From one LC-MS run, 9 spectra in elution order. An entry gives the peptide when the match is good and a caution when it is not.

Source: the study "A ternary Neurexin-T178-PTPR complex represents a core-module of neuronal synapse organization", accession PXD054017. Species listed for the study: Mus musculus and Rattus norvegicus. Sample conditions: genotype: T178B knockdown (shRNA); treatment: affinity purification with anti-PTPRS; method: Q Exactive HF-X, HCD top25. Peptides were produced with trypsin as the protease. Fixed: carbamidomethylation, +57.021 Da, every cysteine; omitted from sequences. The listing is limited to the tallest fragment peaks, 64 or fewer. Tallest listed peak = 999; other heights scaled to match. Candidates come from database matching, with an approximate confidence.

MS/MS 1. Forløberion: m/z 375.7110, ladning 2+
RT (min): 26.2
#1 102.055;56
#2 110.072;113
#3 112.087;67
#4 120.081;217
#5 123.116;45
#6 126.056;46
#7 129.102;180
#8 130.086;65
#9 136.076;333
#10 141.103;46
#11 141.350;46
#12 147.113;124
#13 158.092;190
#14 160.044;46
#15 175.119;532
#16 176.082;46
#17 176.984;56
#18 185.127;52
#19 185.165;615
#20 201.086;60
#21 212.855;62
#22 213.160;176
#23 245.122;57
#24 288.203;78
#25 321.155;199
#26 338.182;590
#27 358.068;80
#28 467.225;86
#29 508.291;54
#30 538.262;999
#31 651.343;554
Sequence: none found

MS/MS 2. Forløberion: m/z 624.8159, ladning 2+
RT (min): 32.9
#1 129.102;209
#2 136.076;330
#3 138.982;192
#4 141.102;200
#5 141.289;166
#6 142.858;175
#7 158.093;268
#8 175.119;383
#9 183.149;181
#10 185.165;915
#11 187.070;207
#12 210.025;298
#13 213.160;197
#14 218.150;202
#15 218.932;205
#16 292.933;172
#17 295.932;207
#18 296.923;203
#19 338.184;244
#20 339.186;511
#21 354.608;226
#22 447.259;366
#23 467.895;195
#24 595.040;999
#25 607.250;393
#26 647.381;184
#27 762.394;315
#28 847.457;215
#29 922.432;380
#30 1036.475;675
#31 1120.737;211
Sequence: VLNCDSITQAK
P(correct): 0.98
Elemental formula: C51H89N15O19S; Error: -0.6 ppm; Intensity explained: 36%; Bonds covered: 6 of 10; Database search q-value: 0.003
Marked peaks: 129.102 y1-H2O; 185.165 a2; 213.160 b2; 218.150 y2; 447.259 y4; 647.381 y6; 762.394 y7; 922.432 y8; 1036.475 y9

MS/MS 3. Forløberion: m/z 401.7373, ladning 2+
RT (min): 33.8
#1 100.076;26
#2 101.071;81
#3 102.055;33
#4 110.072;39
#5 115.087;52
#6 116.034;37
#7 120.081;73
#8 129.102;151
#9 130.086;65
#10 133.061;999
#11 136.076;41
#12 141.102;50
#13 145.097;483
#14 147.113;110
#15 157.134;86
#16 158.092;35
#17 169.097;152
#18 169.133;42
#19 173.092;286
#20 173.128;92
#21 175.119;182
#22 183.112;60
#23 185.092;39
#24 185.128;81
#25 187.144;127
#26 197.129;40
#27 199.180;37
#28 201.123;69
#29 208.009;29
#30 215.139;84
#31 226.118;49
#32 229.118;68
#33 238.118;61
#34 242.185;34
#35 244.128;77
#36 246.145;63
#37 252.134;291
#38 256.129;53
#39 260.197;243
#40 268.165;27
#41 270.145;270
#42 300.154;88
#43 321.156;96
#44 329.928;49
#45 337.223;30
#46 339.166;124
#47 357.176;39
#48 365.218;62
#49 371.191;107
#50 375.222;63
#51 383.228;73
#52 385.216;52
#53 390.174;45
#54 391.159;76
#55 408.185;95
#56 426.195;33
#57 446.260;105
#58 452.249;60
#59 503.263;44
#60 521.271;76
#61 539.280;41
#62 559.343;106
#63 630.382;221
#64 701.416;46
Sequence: none found

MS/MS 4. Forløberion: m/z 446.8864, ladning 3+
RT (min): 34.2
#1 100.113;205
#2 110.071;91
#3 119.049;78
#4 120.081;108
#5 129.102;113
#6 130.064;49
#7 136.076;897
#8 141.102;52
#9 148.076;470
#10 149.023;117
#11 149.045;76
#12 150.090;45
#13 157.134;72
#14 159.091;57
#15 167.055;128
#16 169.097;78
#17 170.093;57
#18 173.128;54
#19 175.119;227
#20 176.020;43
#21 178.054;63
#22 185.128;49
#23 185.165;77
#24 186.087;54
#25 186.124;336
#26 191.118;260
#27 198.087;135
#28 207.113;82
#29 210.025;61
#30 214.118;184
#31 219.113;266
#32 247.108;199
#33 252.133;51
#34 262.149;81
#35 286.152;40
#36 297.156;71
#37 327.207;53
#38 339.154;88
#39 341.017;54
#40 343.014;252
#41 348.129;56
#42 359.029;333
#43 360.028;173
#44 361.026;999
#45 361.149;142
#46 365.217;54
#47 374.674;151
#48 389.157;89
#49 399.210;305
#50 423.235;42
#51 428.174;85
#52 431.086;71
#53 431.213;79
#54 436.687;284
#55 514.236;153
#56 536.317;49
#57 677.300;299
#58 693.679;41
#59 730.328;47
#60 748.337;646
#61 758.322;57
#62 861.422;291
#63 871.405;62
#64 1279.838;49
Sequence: no reliable match

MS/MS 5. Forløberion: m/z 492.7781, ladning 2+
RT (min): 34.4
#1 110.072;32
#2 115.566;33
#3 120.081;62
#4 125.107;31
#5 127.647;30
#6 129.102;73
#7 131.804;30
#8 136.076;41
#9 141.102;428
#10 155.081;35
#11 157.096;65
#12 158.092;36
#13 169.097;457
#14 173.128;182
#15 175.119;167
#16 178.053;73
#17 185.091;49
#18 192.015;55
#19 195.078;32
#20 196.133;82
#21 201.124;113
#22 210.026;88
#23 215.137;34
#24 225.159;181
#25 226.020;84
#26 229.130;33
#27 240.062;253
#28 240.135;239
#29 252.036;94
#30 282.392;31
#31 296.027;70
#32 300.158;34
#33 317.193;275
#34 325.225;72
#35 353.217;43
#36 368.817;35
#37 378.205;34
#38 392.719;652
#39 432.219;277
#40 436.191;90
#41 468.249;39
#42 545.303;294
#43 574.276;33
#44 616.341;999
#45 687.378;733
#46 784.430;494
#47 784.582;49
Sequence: not identified

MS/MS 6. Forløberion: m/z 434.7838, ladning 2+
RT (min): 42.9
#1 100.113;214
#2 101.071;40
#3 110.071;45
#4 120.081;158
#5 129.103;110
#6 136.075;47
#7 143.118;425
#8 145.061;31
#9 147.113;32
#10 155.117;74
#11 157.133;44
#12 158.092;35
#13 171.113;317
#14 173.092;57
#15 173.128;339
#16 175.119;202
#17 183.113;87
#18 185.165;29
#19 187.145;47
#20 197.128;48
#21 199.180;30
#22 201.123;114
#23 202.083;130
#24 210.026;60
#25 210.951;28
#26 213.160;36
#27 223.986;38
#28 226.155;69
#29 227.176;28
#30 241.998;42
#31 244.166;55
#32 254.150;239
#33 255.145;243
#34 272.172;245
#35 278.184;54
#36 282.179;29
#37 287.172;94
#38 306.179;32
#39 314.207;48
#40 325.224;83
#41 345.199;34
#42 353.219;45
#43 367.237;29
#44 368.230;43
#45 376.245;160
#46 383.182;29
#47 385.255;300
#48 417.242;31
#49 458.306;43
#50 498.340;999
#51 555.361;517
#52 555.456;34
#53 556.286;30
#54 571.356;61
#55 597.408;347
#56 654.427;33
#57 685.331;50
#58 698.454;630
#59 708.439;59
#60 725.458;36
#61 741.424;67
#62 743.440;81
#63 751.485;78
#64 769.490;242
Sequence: TIVILGPR
P(correct): 0.15
Next best: TLVILGPR 0.15
The I/L forms fit the peaks equally well.
Marked peaks, taking the likeliest candidate: 158.092 y1-NH3; 175.119 y1; 187.145 a2; 197.128 b2-H2O; 255.145 y2-NH3; 272.172 y2; 278.184 y5(2+); 314.207 b3; 555.361 y5; 654.427 y6

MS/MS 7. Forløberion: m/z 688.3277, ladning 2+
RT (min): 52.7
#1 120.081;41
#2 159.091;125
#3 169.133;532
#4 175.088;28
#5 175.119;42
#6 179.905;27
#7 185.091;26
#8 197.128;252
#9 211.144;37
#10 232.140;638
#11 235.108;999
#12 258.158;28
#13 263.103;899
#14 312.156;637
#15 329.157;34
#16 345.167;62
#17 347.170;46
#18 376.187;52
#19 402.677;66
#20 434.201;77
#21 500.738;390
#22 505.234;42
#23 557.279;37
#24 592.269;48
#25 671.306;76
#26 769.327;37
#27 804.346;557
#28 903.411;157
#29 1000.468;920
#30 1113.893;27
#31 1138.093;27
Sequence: unknown

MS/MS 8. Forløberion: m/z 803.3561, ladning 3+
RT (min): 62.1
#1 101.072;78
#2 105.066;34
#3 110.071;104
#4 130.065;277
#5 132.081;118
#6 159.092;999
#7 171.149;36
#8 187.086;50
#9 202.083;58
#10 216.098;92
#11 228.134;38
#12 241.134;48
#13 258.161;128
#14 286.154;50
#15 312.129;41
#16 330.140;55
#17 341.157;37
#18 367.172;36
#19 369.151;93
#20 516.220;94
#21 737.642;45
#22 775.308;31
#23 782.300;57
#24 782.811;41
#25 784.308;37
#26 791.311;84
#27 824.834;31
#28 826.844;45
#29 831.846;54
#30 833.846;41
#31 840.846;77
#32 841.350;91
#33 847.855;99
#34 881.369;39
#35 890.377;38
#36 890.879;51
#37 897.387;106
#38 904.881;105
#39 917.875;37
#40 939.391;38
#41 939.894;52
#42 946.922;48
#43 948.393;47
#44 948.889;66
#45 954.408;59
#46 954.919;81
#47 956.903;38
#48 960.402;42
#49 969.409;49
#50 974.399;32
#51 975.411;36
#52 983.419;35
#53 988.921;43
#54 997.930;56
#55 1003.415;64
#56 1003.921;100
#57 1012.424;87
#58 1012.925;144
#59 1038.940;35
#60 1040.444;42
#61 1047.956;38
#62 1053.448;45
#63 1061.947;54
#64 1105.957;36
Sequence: unassigned

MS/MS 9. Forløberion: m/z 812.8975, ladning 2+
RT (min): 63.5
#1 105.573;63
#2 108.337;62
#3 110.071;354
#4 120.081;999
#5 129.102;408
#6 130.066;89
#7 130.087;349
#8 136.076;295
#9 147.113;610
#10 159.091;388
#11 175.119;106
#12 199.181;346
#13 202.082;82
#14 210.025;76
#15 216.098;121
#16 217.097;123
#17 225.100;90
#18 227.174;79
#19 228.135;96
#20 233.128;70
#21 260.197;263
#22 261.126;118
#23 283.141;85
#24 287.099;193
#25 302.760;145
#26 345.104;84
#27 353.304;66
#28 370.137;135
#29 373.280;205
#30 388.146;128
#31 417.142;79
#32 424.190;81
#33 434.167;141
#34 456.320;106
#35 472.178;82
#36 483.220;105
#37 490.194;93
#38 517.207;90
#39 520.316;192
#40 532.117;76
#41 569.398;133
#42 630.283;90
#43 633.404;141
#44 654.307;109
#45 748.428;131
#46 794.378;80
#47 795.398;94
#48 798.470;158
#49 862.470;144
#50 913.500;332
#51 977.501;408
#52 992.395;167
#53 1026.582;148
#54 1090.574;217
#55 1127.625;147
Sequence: unassigned